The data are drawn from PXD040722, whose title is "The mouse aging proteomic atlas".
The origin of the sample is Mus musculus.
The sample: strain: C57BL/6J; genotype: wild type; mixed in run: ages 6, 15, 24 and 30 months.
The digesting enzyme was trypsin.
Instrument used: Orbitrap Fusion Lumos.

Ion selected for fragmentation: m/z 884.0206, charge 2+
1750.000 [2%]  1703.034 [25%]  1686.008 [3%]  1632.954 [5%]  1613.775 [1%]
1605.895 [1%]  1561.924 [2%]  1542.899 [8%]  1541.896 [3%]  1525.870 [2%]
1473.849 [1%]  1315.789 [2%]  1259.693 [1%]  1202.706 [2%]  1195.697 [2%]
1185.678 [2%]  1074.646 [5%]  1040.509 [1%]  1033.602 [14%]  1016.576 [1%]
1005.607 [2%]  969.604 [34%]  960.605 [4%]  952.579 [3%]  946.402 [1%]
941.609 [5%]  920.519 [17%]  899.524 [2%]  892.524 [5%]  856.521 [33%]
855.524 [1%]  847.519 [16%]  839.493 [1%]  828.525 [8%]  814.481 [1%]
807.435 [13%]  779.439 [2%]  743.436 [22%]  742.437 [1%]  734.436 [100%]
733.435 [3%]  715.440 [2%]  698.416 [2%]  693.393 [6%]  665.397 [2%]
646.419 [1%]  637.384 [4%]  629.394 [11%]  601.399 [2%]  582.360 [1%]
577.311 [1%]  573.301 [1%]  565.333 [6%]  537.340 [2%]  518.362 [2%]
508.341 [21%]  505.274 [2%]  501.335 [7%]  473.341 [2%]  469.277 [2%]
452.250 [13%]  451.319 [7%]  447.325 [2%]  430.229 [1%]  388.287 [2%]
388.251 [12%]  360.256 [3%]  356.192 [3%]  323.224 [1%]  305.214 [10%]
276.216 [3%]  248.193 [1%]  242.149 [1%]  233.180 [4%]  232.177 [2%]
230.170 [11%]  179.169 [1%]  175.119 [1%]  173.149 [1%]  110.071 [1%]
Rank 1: (+304.21)-M(+15.99)LQNLLPEGK(+304.21) (high, 99%)
Modifications: a TMTpro tag on the N-terminus, oxidation on M1 and a TMTpro tag on K10; Elemental formula: C66[13C]14H137N15[15N]4O22S; Intensity explained: 72%; From protein: Carboxylesterase 1C (Ces1c, P23953); Measured neutral mass: 1766.027 Da; Termini: one end was not made by the enzyme; Residues whose order the peaks leave open: none
Fragment ions: 451.319: y1, 508.341: y2, 637.384: y3, 734.436: y4, 847.519: y5, 960.605: y6, 1074.646: y7, 1202.706: y8, 1315.789: y9, 452.250: b1, 565.333: b2, 693.393: b3, 807.435: b4, 920.519: b5, 1033.602: b6, 1259.693: b8, 1185.678: y8-NH3, 501.335: b2-CH4SO, 629.394: b3-CH4SO, 743.436: b4-CH4SO, 856.521: b5-CH4SO, 969.604: b6-CH4SO, 1016.576: b6-NH3, 1195.697: b8-CH4SO, 537.340: a2, 665.397: a3, 779.439: a4, 892.524: a5, 1005.607: a6, 242.149: internal-LQ, 356.192: internal-LQN, 469.277: internal-LQNL, 305.214: cleaved tag